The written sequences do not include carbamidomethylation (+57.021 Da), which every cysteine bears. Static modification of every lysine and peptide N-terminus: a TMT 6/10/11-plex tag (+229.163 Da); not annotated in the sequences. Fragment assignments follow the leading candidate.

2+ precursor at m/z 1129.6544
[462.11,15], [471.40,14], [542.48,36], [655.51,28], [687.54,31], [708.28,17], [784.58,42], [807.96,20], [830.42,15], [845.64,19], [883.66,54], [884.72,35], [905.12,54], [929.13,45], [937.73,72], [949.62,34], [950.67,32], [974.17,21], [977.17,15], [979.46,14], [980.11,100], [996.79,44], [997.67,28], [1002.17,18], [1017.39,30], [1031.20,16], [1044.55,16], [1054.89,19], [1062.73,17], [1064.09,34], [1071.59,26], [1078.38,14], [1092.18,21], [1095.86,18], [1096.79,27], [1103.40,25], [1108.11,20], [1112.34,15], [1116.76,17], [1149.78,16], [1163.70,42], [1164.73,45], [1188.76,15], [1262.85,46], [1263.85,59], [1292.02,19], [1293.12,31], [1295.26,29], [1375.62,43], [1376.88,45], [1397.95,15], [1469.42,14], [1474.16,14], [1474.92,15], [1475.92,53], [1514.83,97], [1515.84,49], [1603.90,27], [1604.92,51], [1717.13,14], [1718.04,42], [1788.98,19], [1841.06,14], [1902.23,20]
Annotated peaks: 949.62 y9, 1062.73 y10, 1163.70 y11, 1262.85 y12, 1474.92 y14, 1603.90 y15, 1717.13 y16, 471.40 b2, 542.48 b3, 655.51 b4, 784.58 b5, 883.66 b6, 996.79 b7, 1095.86 b8, 1292.02 b10-H2O, 884.72 b6 isotope, 997.67 b7 isotope
Sequence: QLALEVIVTLSETAAAMLR [99%]
Elemental formula: C97[13C]4H177N24[15N]O30S | Precursor error: +1.1 ppm | Matched intensity: 26% | Backbone bonds with an ion: 9 of 18 | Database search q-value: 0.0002 | Source protein: Importin-5 (IPO5, O00410) | Location: 277-295 | Residues whose order the peaks leave open: Q1-L2, S11-R19

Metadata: Organism: Homo sapiens. Recorded for this sample: run type: fraction series; strain: Jurkat; material: cells; health: T-cell acute lymphoblastic leukemia cell line; time: 4 hours; tmt channels: vehicle (DMSO) x3, ALV1 1 µM, ALV2 1 µM; fraction: 20. The peptides result from digestion with trypsin. Instrument: Orbitrap Fusion Lumos; fragmentation: CID. Fragment m/z values are accurate only to about 0.5.